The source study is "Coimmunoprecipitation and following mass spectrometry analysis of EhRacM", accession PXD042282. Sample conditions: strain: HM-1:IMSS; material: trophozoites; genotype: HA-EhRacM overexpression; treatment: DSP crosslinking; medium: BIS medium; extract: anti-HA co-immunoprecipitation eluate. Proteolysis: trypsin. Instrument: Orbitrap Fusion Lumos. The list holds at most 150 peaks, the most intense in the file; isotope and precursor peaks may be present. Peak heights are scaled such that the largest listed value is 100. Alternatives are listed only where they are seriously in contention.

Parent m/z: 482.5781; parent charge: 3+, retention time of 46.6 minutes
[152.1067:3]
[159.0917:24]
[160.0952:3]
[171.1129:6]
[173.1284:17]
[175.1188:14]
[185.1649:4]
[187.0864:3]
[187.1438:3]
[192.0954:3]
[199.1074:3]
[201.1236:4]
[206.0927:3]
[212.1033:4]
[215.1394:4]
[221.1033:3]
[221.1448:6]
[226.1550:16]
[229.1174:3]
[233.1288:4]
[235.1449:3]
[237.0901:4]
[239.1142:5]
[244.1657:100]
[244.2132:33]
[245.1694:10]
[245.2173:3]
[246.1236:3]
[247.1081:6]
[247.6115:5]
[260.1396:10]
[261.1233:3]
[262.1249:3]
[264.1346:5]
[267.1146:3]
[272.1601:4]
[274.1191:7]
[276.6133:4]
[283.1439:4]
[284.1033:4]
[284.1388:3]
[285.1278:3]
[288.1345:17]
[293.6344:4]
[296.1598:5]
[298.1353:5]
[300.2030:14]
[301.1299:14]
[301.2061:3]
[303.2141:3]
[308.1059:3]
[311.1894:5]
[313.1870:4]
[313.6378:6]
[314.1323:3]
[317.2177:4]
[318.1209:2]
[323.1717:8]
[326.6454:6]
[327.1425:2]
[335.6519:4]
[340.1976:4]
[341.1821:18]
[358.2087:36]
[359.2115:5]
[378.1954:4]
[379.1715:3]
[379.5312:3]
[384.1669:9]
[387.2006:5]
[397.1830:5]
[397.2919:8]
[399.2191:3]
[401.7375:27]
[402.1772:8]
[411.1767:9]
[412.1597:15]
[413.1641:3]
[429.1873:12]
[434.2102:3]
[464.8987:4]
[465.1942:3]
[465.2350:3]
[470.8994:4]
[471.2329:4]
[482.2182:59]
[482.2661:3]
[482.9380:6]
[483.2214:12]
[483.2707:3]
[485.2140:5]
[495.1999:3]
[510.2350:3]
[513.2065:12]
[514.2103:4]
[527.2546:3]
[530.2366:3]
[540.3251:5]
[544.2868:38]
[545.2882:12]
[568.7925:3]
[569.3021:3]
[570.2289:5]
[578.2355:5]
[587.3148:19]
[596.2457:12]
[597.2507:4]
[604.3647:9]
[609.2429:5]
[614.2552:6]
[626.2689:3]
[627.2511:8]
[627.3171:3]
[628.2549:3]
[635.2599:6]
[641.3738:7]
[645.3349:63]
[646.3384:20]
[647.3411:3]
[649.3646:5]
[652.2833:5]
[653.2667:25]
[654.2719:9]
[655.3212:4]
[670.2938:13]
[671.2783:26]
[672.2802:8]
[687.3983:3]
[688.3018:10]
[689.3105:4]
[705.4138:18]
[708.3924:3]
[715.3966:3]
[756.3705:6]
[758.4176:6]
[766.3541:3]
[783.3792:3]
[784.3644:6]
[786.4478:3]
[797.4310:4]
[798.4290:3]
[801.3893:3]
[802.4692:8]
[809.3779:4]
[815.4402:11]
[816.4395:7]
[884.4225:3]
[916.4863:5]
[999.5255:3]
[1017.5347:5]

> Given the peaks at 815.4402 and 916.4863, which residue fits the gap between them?
The residue matching the gap of 101.0461 is threonine (T), residue mass 101.0477.

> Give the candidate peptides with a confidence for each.
QYHTTGLTWNPK - firm, 99%

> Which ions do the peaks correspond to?
y2 (244.1657), y3 (358.2087), y4 (544.2868), y5 (645.3349), y5^2 (323.1717), y6 (758.4176), y7 (815.4402), y8 (916.4863), y9 (1017.5347), b3 (429.1873), b4 (530.2366), b6 (688.3018), b7 (801.3893), y2-18 (226.1550), y3-18 (340.1976), y3-17 (341.1821), y7-18 (797.4310), y7-18^2 (399.2191), y9-18 (999.5255), y10-18^2 (568.7925), b2-18 (274.1191), b3-18 (411.1767), b3-17 (412.1597), b3-18^2 (206.0927), b4-17 (513.2065), b5-17 (614.2552), b6-18 (670.2938), b6-17 (671.2783), b6-18^2 (335.6519), b7-18 (783.3792), b7-17 (784.3644), b8-18 (884.4225), a2 (264.1346), internal GL (171.1129), internal LT-28 (187.1438), internal NP (212.1033), internal LT (215.1394), internal HT-18 (221.1033), internal HT (239.1142), internal TW-28 (260.1396), internal TGL (272.1601), internal TW (288.1345), internal YH (301.1299), internal YHT-18 (384.1669), internal HTTG (397.1830), internal YHT (402.1772), W immonium (159.0917), W immonium iso1 (160.0952), y2 iso1 (245.1694), y3 iso1 (359.2115), b3-17 iso1 (413.1641), b4-17 iso1 (514.2103), y4 iso1 (545.2882), y5 iso1 (646.3384), y5 iso2 (647.3411), b6-17 iso1 (672.2802), b6 iso1 (689.3105), y7-18 iso1 (798.4290), y7 iso1 (816.4395)